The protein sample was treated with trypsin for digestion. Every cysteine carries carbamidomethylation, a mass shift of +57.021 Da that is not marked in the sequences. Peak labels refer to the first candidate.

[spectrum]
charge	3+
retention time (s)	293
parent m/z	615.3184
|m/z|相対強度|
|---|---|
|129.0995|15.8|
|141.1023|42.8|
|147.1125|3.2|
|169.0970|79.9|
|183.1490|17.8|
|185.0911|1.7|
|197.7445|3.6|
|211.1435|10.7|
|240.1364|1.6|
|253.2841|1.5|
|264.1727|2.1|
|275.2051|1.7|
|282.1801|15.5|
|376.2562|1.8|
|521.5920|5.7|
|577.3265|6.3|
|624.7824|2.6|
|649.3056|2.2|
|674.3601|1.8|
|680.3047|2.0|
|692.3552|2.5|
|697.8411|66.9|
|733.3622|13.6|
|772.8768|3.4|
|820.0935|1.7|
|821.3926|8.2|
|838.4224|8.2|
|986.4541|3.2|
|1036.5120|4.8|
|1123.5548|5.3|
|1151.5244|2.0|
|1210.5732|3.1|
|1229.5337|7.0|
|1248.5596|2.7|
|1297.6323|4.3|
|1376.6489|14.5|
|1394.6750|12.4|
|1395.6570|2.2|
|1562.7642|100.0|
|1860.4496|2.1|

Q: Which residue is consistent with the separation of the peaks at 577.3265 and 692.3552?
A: Gap of 115.0287 observed, consistent with residue mass 115.0269 for aspartate (D).

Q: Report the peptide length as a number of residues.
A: It has 18 residues.

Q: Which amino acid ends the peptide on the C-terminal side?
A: It is lysine (K).

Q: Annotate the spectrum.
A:
a2 141.1023
y1 147.1125
b2 169.0970
internal PL-CO 183.1490
internal PS 185.0911
internal PL 211.1435
b3-H2O 264.1727
y2 275.2051
b3 282.1801
y3 376.2562
y15^3 521.5920
y5 577.3265
y12^2 649.3056
y6-H2O 674.3601
y6 692.3552
y13^2 697.8411
y14^2 733.3622
y15-H2O^2 772.8768
y7 821.3926
y16^2 838.4224
y9 1036.5120
y10 1123.5548
y11 1210.5732
y12 1297.6323
y13-H2O 1376.6489
y13 1394.6750
y15 1562.7642

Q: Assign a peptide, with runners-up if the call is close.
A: APLPAPSSSSKEDSNTKK [secure]